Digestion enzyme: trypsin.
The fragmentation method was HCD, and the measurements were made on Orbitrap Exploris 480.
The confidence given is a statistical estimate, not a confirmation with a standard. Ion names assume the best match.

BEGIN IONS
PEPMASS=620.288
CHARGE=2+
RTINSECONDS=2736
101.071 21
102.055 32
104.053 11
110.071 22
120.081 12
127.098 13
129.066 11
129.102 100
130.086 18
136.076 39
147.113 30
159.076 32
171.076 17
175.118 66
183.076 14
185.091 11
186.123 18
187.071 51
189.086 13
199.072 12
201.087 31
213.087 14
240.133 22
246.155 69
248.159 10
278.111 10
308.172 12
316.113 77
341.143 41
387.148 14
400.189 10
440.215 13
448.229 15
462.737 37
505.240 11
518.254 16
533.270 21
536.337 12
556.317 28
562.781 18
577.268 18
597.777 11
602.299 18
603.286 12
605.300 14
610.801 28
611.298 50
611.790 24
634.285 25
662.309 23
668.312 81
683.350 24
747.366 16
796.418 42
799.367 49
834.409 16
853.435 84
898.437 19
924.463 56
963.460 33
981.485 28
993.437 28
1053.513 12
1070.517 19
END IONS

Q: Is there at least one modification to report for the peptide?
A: Modifications to report: none.

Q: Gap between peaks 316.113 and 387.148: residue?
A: The two peaks differ by 71.035; this matches alanine (A), residue mass 71.037.

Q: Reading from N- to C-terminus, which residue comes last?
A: Arginine, symbol R.

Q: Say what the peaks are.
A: 175.118 y1 +R | 448.229 y3 +SW | 611.298 y4 +Y | 668.312 y5 +G | 796.418 y6 +K | 853.435 y7 +G | 924.463 y8 +A | 462.737 y8²⁺ | 1053.513 y9 +E | 562.781 y10²⁺ +A | 187.071 b2 +DA | 316.113 b3 +E | 387.148 b4 +A | 518.254 y9-H2O²⁺ | 159.076 a2 | 611.790 prec-NH3²⁺ | 101.071 internal-AG-CO | 129.066 internal-AG | 183.076 internal-AE-H2O | 186.123 internal-GK | 201.087 internal-AE | 102.055 imm(E) | 136.076 imm(Y)

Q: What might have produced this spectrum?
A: DAEAGKGYSWR
Estimated confidence: secure

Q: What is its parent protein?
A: DUF934 domain-containing protein (RL2291, Q1MGY4, Rhizobium johnstonii), residues 153 to 163 (not unique: other genes encoding it, 12).

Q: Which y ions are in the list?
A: y1, y3, y4, y5, y6, y7, y8, y9 and y10.

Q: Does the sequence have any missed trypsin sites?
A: The number of missed sites is 1: after K6.

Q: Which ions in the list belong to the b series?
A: b2, b3 and b4.